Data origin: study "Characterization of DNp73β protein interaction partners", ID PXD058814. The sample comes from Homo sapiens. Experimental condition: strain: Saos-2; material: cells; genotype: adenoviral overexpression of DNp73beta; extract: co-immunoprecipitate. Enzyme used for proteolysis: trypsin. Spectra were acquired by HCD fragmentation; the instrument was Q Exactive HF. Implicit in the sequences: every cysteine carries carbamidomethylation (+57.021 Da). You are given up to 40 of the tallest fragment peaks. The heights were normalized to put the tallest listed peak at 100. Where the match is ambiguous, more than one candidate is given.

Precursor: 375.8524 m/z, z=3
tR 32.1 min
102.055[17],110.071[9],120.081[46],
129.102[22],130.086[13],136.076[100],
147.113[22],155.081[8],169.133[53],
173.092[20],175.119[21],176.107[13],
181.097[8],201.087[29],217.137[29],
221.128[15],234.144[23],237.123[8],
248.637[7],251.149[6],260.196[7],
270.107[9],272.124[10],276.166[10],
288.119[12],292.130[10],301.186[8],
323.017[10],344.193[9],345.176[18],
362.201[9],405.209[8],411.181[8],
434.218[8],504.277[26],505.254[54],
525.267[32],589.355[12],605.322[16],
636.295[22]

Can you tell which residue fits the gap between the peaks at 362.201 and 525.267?
The interval measures 163.066 and matches tyrosine (Y), residue mass 163.063.

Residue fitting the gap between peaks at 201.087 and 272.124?
Spacing 71.037 -> alanine (A), residue mass 71.037.

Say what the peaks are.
{"y1": 147.113, "y2": 234.144, "y3": 362.201, "y4": 525.267, "b2": 201.087, "b3": 272.124, "y1-H2O": 129.102, "y1-NH3": 130.086, "y3-H2O": 344.193, "y3-NH3": 345.176, "a2": 173.092, "internal-AES-H2O": 270.107, "internal-AES": 288.119, "E immonium": 102.055, "Y immonium": 136.076}

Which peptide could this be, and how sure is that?
AEAESLYQSK (99%)

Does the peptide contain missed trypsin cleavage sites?
Zero missed sites.

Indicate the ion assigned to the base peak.
m/z 136.076, ion Y immonium, the immonium ion of tyrosine.

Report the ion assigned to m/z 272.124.
m/z 272.124 = b3; the first 3 residues (AEA), charge 1+.